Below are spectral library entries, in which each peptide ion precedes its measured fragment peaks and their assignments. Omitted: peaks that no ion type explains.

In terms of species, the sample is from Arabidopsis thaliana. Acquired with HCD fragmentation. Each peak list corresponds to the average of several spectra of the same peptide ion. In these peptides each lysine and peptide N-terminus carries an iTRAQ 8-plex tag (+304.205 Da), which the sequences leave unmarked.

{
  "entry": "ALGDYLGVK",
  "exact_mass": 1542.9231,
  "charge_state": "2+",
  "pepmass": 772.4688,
  "MZ": [136.075, 305.207, 348.251, 376.248, 451.311, 489.319, 546.348, 607.398, 661.377, 796.443, 824.434],
  "intensity": [2919, 2352, 1815, 9999, 4428, 1783, 2771, 1479, 7754, 2265, 3195],
  "assignment": ["imm. Y", "intact tag", "a1", "b1", "y1", "b2", "b3", "y3", "b4", "a5", "b5"]
}
Confidence: 0.99

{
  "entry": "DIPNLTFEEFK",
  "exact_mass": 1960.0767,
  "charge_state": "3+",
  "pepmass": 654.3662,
  "MZ": [102.054, 305.209, 325.186, 420.235, 451.314, 505.326, 533.320, 598.382, 716.416, 744.415, 857.502, 940.539, 958.545],
  "intensity": [685, 981, 448, 9999, 3457, 1209, 6630, 1151, 377, 3562, 542, 925, 424],
  "assignment": ["imm. E", "intact tag", "int IPN", "b1", "y1", "a2", "b2", "y2", "a4", "b4", "b5", "b6-18", "b6"]
}
Confidence: 0.99